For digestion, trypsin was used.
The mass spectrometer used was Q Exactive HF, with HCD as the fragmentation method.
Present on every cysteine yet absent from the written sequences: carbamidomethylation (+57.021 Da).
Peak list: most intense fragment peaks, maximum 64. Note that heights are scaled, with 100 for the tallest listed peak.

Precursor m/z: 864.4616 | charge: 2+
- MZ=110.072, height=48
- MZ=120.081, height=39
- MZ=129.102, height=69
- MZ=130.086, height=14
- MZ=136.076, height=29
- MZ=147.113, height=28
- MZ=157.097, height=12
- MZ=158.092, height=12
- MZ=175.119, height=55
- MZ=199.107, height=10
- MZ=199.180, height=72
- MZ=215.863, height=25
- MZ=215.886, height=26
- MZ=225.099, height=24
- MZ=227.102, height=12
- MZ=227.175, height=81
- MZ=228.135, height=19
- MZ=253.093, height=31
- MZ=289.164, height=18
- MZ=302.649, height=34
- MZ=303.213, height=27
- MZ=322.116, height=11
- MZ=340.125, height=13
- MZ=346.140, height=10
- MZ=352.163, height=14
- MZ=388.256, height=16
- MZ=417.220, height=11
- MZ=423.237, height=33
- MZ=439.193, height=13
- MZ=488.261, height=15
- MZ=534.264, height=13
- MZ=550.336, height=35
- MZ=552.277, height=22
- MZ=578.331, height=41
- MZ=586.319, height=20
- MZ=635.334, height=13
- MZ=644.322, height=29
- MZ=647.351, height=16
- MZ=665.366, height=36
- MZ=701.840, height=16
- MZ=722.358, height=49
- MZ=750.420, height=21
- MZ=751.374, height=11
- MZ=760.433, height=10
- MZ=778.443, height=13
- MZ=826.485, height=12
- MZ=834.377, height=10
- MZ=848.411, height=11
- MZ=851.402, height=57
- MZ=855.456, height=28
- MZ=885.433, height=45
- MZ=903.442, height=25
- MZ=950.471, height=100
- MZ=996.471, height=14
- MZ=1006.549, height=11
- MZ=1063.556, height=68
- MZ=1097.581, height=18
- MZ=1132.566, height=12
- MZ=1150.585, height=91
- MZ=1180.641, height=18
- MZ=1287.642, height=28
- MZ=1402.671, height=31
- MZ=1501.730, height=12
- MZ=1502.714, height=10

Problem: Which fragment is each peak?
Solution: 110.072 [imm. H], 120.081 [imm. F], 158.092 [y1-NH3], 175.119 [y1], 199.180 [a2], 225.099 [int. HS], 227.175 [b2], 253.093 [int. DH], 289.164 [y3], 322.116 [int. DHS-H2O], 340.125 [int. DHS], 352.163 [int. VDH], 417.220 [y4], 439.193 [int. VDHS], 488.261 [y5], 550.336 [a5], 578.331 [b5], 635.334 [y6], 644.322 [y12^2], 647.351 [b6-H2O], 665.366 [b6], 701.840 [y13^2], 722.358 [y7], 751.374 [y14^2], 760.433 [b7-H2O], 778.443 [b7], 834.377 [y8-NH3], 851.402 [y8], 855.456 [precursor-H2O^2], 950.471 [y9], 1006.549 [b9], 1063.556 [y10], 1132.566 [y11-H2O], 1150.585 [y11], 1287.642 [y12], 1402.671 [y13], 1501.730 [y14]

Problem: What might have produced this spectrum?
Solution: ILVDHSIVESFAQGGR, near certain, 99%

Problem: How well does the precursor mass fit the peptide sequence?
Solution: With a calculated m/z of 864.4574, the error comes to +4.9 ppm.

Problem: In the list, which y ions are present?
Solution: y1, y3, y4, y5, y6, y7, y8, y9, y10, y11, y12, y13 and y14.